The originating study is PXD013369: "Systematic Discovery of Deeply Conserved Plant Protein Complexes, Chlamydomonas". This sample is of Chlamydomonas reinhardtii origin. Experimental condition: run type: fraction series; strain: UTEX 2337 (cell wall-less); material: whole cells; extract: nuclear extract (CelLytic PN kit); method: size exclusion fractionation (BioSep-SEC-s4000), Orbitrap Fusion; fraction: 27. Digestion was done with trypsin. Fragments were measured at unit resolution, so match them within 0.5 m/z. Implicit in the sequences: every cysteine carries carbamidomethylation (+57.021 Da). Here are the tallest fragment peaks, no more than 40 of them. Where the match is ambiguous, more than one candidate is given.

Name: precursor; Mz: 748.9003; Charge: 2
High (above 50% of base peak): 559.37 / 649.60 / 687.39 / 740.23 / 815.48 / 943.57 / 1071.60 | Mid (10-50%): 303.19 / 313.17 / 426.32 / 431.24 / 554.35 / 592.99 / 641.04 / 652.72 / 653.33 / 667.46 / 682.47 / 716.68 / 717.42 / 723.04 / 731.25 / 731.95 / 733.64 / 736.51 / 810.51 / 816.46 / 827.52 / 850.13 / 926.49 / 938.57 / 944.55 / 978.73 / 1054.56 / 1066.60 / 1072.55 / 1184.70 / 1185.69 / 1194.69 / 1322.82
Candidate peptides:
- AQLLQQQQQQQR - 99%
PTMs: none
Formula: C61H105N23O21
Calculated monoisotopic mass: 1495.7855 Da
Error: +0.3 ppm
Explained intensity: 74%
Bond coverage: 10 of 11
Organism: Chlamydomonas reinhardtii
Observed mass: 1495.786 Da
Order not shown by the fragments: A1-Q2
What each peak is: 303.19 = y2 | 431.24 = y3 | 559.37 = y4 | 687.39 = y5 | 815.48 = y6 | 943.57 = y7 | 1071.60 = y8 | 1184.70 = y9 | 592.99 = y9^2+ | 649.60 = y10^2+ | 313.17 = b3 | 426.32 = b4 | 554.35 = b5 | 682.47 = b6 | 810.51 = b7 | 938.57 = b8 | 1066.60 = b9 | 1194.69 = b10 | 1322.82 = b11 | 926.49 = y7-NH3 | 1054.56 = y8-NH3 | 740.23 = prec-H2O^2+ | 816.46 = y6 isotope | 944.55 = y7 isotope | 1072.55 = y8 isotope | 1185.69 = y9 isotope